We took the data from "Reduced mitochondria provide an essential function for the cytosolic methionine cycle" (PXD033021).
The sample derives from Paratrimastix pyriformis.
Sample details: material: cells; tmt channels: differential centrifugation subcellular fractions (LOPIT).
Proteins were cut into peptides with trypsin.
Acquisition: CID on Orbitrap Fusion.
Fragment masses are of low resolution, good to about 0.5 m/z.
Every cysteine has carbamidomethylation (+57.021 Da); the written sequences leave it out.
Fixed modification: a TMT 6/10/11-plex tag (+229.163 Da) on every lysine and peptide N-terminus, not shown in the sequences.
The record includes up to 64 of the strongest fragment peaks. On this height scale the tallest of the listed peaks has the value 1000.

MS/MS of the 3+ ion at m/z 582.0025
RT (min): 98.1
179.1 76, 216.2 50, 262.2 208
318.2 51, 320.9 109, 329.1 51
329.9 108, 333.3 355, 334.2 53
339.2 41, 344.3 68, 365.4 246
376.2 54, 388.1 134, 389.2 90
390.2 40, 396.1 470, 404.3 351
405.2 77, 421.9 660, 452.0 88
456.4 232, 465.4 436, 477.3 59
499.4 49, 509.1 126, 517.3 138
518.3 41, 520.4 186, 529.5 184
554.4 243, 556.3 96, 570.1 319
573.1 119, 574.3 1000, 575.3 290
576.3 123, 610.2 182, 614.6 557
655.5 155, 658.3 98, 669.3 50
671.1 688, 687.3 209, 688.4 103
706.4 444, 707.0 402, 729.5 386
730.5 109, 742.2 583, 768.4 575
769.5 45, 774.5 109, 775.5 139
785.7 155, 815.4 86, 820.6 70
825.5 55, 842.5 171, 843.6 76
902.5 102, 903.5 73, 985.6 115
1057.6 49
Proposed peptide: AGQTAALSQLGLAASR (prob. 99%)
Chemical formula: C71[13C]4H131N22[15N]O24 | Calculated mass: 1742.9842 Da | Precursor error: +0.9 ppm | Explained intensity: 68% | Bond coverage: 11 of 15 | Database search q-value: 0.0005 | Protein: S1/P1 Nuclease (PAPYR_6817, A0ABQ8UEG6) | Organism: Paratrimastix pyriformis | Termini: one end was not made by the enzyme | Order not fixed by the main ion series: A1-A5
Annotated peaks:
179.1 76 unknown, 216.2 50 unknown, 262.2 208 y2
318.2 51 unknown, 320.9 109 unknown, 329.1 51 unknown
329.9 108 b5++, 333.3 355 y3, 334.2 53 unknown
339.2 41 unknown, 344.3 68 y7++, 365.4 246 b6++
376.2 54 unknown, 388.1 134 unknown, 389.2 90 unknown
390.2 40 unknown, 396.1 470 unknown, 404.3 351 y4
405.2 77 y4 M+1, 421.9 660 b7++, 452.0 88 y9++
456.4 232 b8-H2O++, 465.4 436 b8++, 477.3 59 unknown
499.4 49 unknown, 509.1 126 unknown, 517.3 138 y5
518.3 41 y5 M+1, 520.4 186 b9-H2O++, 529.5 184 b9++
554.4 243 unknown, 556.3 96 y6-H2O, 570.1 319 unknown
573.1 119 unknown, 574.3 1000 y6, 575.3 290 y6 M+1
576.3 123 unknown, 610.2 182 unknown, 614.6 557 b11++
655.5 155 unknown, 658.3 98 b5, 669.3 50 unknown
671.1 688 b12++, 687.3 209 y7, 688.4 103 y7 M+1
706.4 444 b13++, 707.0 402 unknown, 729.5 386 b6
730.5 109 b6 M+1, 742.2 583 b14++, 768.4 575 unknown
769.5 45 unknown, 774.5 109 unknown, 775.5 139 unknown
785.7 155 b15++, 815.4 86 y8, 820.6 70 unknown
825.5 55 b7-NH3, 842.5 171 b7, 843.6 76 b7 M+1
902.5 102 y9, 903.5 73 y9 M+1, 985.6 115 unknown
1057.6 49 b9